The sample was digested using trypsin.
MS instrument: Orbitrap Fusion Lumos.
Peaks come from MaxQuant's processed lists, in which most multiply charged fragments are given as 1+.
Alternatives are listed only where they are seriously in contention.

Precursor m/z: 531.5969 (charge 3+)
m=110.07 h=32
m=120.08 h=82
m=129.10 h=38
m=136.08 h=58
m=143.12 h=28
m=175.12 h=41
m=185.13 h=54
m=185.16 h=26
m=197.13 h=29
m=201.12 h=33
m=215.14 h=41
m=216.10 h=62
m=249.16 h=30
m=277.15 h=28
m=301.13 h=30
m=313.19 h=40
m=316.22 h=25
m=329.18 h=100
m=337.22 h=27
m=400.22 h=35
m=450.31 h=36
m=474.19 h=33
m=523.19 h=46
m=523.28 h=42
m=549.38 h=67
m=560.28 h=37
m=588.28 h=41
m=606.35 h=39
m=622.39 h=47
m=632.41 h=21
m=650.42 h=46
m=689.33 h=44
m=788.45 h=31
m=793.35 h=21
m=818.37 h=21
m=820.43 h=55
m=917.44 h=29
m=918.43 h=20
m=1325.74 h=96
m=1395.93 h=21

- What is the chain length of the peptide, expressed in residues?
  14 residues long.

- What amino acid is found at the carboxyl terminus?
  That is arginine (R).

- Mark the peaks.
  * 185.13 = y1+
* 313.19 = y3+
* 588.28 = y6+
* 689.33 = y7+
* 818.37 = y8+
* 917.44 = y9+
* 277.15 = b2+
* 249.16 = a2+
* 110.07 = Imm-H
* 136.08 = Imm-Y

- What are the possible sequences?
  IYYHVVETGSMGAR[+10.0083]
How sure: confident, 99%

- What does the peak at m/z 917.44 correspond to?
  The peak at m/z 917.44 is y9+: the last 9 residues (VETGSMGAR), charge 1+.